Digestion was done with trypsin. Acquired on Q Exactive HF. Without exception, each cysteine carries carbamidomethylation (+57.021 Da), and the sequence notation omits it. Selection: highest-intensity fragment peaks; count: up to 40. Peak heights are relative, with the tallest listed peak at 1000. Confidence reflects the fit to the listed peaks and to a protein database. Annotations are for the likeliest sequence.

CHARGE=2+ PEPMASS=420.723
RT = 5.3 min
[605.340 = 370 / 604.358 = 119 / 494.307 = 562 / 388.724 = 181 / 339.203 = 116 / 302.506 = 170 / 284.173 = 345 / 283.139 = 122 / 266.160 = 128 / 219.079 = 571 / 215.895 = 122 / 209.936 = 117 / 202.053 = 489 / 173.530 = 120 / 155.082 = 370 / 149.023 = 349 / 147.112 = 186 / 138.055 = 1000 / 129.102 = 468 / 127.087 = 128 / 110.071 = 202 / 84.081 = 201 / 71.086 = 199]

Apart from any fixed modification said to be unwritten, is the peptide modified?
Yes, the peptide bears oxidation on M2.

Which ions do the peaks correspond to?
y1 +K = 147.11 | y2 +H = 284.17 | y4 +PI = 494.31 | b2 +AM[Oxidation] = 219.08 | y1-H2O = 129.10 | y2-H2O = 266.16 | y5-NH3 = 605.34 | b2-CH4SO = 155.08 | b3-CH4SO = 283.14 | precursor-CH4SO^2 = 388.72 | internal QPI = 339.20 | immonium K-NH3 = 84.08 | immonium H = 110.07

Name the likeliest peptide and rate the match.
AM[Oxidation]QPIHK
P(correct): 99%
Next best: none in contention

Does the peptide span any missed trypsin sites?
The peptide contains none.

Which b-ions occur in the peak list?
b2.

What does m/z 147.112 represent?
mz=147.112; ion=y1; description=the last residue (K), charge 1+

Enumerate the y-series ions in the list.
y1, y2 and y4.